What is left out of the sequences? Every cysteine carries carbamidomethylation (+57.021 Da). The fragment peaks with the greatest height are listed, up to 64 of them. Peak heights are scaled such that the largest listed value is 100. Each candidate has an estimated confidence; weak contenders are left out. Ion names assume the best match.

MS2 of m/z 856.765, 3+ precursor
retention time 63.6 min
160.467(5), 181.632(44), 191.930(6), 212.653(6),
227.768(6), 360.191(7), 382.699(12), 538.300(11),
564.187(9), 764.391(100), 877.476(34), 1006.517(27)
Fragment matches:
y4 538.30
y6 764.39
y6^2 382.70
y7 877.48
y8 1006.52
What it could be: {"FQSSPLLLFGEDDLELPEYSLR": "60%"}
Observed mass: 2567.273 Da

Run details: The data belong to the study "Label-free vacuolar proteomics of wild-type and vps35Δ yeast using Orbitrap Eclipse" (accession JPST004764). Sample from Saccharomyces cerevisiae. The proteins underwent trypsin digestion. Spectra from Orbitrap Eclipse, fragmentation method HCD.